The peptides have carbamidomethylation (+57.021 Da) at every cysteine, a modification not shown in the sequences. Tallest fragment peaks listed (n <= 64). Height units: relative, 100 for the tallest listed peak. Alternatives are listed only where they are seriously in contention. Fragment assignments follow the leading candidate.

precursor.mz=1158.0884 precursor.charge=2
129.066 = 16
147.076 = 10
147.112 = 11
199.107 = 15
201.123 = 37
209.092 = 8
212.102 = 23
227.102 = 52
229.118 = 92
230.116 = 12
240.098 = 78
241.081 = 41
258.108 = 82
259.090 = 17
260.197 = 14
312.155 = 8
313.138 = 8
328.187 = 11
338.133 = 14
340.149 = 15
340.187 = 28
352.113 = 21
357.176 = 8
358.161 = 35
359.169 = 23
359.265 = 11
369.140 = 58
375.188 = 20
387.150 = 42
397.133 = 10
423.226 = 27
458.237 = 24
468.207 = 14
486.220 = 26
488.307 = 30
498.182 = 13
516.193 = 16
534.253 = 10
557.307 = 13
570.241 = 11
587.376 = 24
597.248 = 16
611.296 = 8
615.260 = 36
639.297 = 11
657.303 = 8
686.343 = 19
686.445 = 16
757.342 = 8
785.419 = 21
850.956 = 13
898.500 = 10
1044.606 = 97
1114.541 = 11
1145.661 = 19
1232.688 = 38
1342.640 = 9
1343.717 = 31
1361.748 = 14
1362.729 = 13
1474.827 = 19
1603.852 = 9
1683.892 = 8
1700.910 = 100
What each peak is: 147.11 -> y1 +K, 260.20 -> y2 +I, 359.27 -> y3 +V, 488.31 -> y4 +E, 587.38 -> y5 +V, 686.45 -> y6 +V, 1044.61 -> y9 +PNF, 1145.66 -> y10 +T, 1232.69 -> y11 +S, 1474.83 -> y13 +LT(fo), 1603.85 -> y14 +E, 1700.91 -> y15 +P, 850.96 -> y15²⁺, 229.12 -> b2 +VE, 358.16 -> b3 +E, 486.22 -> b4 +Q, 615.26 -> b5 +E, 1343.72 -> y12-H2O, 1683.89 -> y15-NH3, 340.15 -> b3-H2O, 468.21 -> b4-H2O, 597.25 -> b5-H2O, 201.12 -> a2, 199.11 -> TP internal, 209.09 -> EP-H2O internal, 212.10 -> PN internal, 227.10 -> EP internal, 230.12 -> EQ-CO internal, 240.10 -> EQ-H2O internal, 241.08 -> EE-H2O internal, 258.11 -> EQ internal, 259.09 -> EE internal, 328.19 -> VVE internal, 340.19 -> PEL internal, 359.17 -> PNF internal, 369.14 -> EEQ-H2O internal, 387.15 -> EEQ internal, 458.24 -> PNFV internal, 516.19 -> EEQE internal, 557.31 -> PNFVV internal
Potential peptides:
#1 VEEQEPELT(fo)STPNFVVEVIK (fairly high)
Chemical formula: C103H163N23O37; Theoretical neutral mass: 2314.1580 Da; Precursor error: +1.8 ppm; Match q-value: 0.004; From protein: Complement component 1 Q subcomponent-binding protein, mitochondrial (C1QBP, Q07021); Residues: 155-174; Protein's organism: Homo sapiens; Observed mass: 2314.162 Da; Order not shown by the fragments: V1-E2, L8-T9, P12-F14

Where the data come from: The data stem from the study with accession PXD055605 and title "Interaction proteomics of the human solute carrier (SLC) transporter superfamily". Taxonomy: Homo sapiens. Sample details: strain: HEK 293 Jump In T-REx; material: cells; genotype: overexpression of strep-HA-tagged SLC15A3; treatment: doxycycline induction; dose: 1 µg/mL doxycycline; time: 24 h induction; medium: high-glucose DMEM with 10% FBS; extract: StrepTactin affinity purification. The enzyme used for digestion was trypsin. Tandem mass spectra were obtained on Q Exactive by means of HCD fragmentation.